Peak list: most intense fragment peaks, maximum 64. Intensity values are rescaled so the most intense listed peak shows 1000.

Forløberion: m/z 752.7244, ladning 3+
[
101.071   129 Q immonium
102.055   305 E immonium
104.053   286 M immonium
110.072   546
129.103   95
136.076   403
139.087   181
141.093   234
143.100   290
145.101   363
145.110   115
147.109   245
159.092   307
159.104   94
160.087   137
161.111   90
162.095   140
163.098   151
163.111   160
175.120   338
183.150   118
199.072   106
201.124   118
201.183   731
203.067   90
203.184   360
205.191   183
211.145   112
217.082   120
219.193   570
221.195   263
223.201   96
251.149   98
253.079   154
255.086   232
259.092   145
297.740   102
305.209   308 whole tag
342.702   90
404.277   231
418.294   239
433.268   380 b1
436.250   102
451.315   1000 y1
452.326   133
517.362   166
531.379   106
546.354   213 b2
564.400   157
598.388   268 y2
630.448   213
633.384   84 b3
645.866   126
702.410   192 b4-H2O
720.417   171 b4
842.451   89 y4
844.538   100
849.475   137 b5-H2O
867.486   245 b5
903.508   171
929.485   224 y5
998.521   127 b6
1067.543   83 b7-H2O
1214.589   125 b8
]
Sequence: [iTRAQ8plex]-QISSFMSEISDEFK[iTRAQ8plex]
Posterior probability: 99%
Mods: an iTRAQ 8-plex tag on the N-terminus and an iTRAQ 8-plex tag on K14
Molecular formula: C86[13C]14H158N22[15N]2O32S
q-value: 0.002
Protein match: Coatomer subunit gamma-1 (COPG1, Q9Y678)
Location: 363-376
Species: Homo sapiens
Stretches of unproven order: S7-E8, D11-E12

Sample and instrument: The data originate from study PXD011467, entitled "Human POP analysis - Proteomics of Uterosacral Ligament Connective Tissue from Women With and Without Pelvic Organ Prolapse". The sample was prepared from Homo sapiens. Conditions of this sample: material: uterosacral ligament connective tissue. enzyme=trypsin. Recorded on Q Exactive.